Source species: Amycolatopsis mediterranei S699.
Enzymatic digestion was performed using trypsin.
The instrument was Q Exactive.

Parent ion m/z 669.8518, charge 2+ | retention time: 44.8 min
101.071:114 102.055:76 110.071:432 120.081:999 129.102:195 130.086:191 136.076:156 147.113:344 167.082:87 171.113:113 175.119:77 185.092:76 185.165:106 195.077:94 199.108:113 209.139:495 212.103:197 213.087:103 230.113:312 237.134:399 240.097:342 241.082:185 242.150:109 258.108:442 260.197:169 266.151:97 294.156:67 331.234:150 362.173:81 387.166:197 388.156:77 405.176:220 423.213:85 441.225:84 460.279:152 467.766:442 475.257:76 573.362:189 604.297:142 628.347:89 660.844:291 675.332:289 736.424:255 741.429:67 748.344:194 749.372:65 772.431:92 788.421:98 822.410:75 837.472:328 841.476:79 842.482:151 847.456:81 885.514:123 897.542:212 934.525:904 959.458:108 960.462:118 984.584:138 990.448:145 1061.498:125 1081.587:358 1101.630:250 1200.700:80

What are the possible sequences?
QEFPTYIEAIK
Reliability: 0.99

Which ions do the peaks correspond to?
imm F = 120.081, y8 = 934.525, y8²⁺ = 467.766, b2 = 258.108, y9 = 1081.587, y1 = 147.113, b2-H2O = 240.097, y7 = 837.472, a2 = 230.113, parent-H2O²⁺ = 660.844, internal PTYIEA = 675.332, y6 = 736.424, b3 = 405.176, b3-H2O = 387.166, y1-H2O = 129.102, y1-NH3 = 130.086, y5 = 573.362, b2-NH3 = 241.082, y2 = 260.197, imm Y = 136.076, y4 = 460.279, y3 = 331.234, b8-H2O = 990.448, internal PTYIE = 604.297, b9-H2O = 1061.498, a1 = 101.071, internal PT = 199.108, internal PT-CO = 171.113, internal PTY = 362.173, imm E = 102.055, internal PTYI = 475.257
Probable co-eluting peptide: HVGFPVALEGALK/2 at m/z 669.38, with b2 = 237.134, b3 = 294.156, b4 = 441.225, y9 = 897.542, y11 = 1101.630, y12 = 1200.700